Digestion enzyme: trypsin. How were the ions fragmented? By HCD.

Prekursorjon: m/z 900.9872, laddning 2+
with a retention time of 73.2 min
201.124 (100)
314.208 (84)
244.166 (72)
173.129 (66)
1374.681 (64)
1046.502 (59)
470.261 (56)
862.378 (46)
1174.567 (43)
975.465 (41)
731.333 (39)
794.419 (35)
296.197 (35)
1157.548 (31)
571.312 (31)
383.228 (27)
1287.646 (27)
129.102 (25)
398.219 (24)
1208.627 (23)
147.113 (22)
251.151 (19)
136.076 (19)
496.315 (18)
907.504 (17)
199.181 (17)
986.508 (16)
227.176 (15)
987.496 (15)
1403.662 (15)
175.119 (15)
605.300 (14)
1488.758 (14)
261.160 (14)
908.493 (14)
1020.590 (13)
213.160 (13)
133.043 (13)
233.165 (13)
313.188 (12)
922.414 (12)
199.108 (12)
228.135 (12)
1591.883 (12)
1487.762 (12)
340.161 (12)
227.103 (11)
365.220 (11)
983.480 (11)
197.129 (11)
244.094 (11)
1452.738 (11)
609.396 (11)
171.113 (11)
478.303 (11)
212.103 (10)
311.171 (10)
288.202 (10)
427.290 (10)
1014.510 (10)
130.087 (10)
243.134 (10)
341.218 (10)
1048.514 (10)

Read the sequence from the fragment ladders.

The neutral mass is 1799.960 Da for the 2+ precursor at m/z 900.9872.

y ions in order from the C-terminus, measured from water plus a proton (19.018):
y1 147.113: +128.095 = K
y2 244.166: +97.053 = P
y4 470.261: +226.095 = a gap (could be E + P, in either order)
y5 571.312: +101.051 = T
y7 862.378: +291.066 = a gap (could be C(+57.02) + M, in either order)
y8 975.465: +113.087 = L/I
y9 1046.502: +71.037 = A
y10 1174.567: +128.065 = Q
y11 1287.646: +113.079 = L/I
y12 1374.681: +87.035 = S
y13 1487.762: +113.081 = L/I
Beyond the last y ion, up to the whole peptide (MH+): 313.21 = an unassigned stretch

b ladder from the N-terminus, baseline proton = 1.007:
b2 201.124: +200.117 = a gap (could be L/I + S, or T + V, in either order)
b3 314.208: +113.084 = L/I
b4 427.290: +113.082 = L/I

That gives (200.117 Da)LLSLQAL(291.066 Da)T(226.095 Da)PK; these steps do not settle the rest. Any L could be I.

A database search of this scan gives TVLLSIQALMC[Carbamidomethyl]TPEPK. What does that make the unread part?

TV weighs 200.116, for the gap of 200.117.
MC[Carbamidomethyl] weighs 291.071, for the gap of 291.066.
PE weighs 226.095, for the gap of 226.095.
Peptide mass: 1799.953 Da (calculated).

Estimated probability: 99%
Marked peaks:
mz,ion
201.12,b2
314.21,b3
244.17,y2
173.13,a2
1374.68,y12
1046.50,y9
470.26,y4
862.38,y7
1174.57,y10
975.47,y8
296.20,b3-H2O
571.31,y5
1287.65,y11
129.10,y1-H2O
147.11,y1
496.32,b5-H2O
199.18,LL-CO internal
227.18,LL internal
1488.76,y13 isotope
213.16,VL internal
133.04,imm(C(cam))
313.19,IQA internal
199.11,TP internal
1487.76,y13
227.10,PE internal
609.40,b6-H2O
171.11,TP-CO internal
427.29,b4
130.09,y1-NH3